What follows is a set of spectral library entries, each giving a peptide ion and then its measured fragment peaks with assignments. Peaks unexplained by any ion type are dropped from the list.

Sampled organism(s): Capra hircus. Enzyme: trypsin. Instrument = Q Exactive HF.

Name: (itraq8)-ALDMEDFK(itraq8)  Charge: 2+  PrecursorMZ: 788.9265
(1201.608,541) y7
(1126.529,571) b7
(1088.521,567) y6
(979.466,3343) b6
(973.487,717) y5
(961.451,316) b6-H2O
(864.441,1052) b5
(836.448,342) a5
(735.400,1326) b4
(713.409,1011) y3
(707.403,307) a4
(604.357,7818) b3
(598.382,2879) y2
(491.145,406) internal DMED
(489.331,2407) b2
(461.339,918) a2
(451.315,2253) y1
(376.246,9999) b1
(376.118,456) internal DME
(348.250,1097) a1
(305.209,1893) tag ion
(247.074,422) internal DM
(219.080,498) internal DM-CO
(104.053,901) M immonium
Probability: 0.99

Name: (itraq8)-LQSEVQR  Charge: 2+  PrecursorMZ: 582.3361
(861.492,747) b5
(762.427,3604) b4
(746.379,5377) y6
(744.418,666) b4-H2O
(734.434,851) a4
(729.351,2593) y6-NH3
(728.370,1380) y6-H2O
(633.386,1350) b3
(618.320,4028) y5
(615.368,750) b3-H2O
(546.352,2420) b2
(531.289,1311) y4
(418.293,5851) b1
(402.247,4133) y3
(390.300,1292) a1
(385.220,1426) y3-NH3
(345.138,1104) internal QSE
(303.179,1201) y2
(286.151,3345) y2-NH3
(228.135,1191) internal VQ
(217.083,1310) internal SE
(216.097,627) internal QS
(175.119,9999) y1
(158.093,1628) y1-NH3
(112.087,1388) R-NH3 immonium
(102.055,790) E immonium
(101.071,2432) Q immonium
Probability: 0.99

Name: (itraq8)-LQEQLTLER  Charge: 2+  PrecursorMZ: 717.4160
(1016.531,5771) y8
(888.484,3234) y7
(803.448,1686) b4
(759.433,3431) y6
(675.390,1493) b3
(631.376,1273) y5
(546.355,2066) b2
(518.289,1536) y4
(418.292,6999) b1
(390.296,1980) a1
(305.210,3465) tag ion
(175.119,9999) y1
(158.092,1931) y1-NH3
(112.087,2680) R-NH3 immonium
(101.071,2300) Q immonium
Probability: 0.99

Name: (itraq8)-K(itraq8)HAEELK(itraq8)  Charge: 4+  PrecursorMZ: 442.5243
(737.506,283) b1
(693.443,307) y3
(602.347,283) b5(2+)
(564.397,618) y2
(537.826,526) b4(2+)
(473.304,382) b3(2+)
(451.315,2376) y1
(437.785,1878) b2(2+)
(433.303,231) y1-H2O
(401.900,470) b5(3+)
(369.256,9999) b1(2+)
(358.886,945) b4(3+)
(315.872,904) b3(3+)
(305.208,961) tag ion
(292.193,3330) b2(3+)
(259.092,301) internal EE
(209.103,349) internal HA
(110.071,7587) H immonium
(102.055,589) E immonium
Probability: 0.95

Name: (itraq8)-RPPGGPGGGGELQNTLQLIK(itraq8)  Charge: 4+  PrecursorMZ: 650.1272
(1336.731,292) b12
(1223.644,823) b11
(1195.638,318) a11
(831.434,646) b15-H2O(2+)
(805.544,470) y4
(789.917,839) b14(2+)
(788.515,552) y4-NH3
(787.535,242) y4-H2O
(769.460,294) b5
(732.894,2425) b13(2+)
(668.866,2868) b12(2+)
(659.858,320) b12-H2O(2+)
(612.324,9999) b11(2+)
(564.399,1976) y2
(547.802,2199) b10(2+)
(519.292,1052) b9(2+)
(490.781,529) b8(2+)
(461.309,1593) b1
(451.314,2697) y1
(326.148,216) internal PGGGG
(305.210,463) tag ion
(243.109,244) internal QN
(242.150,848) internal LQ
(216.098,542) internal NT
(214.155,230) internal LQ-CO
(198.088,494) internal NT-H2O
(188.101,223) internal NT-CO
(102.055,464) E immonium
(101.071,1492) Q immonium
Probability: 0.99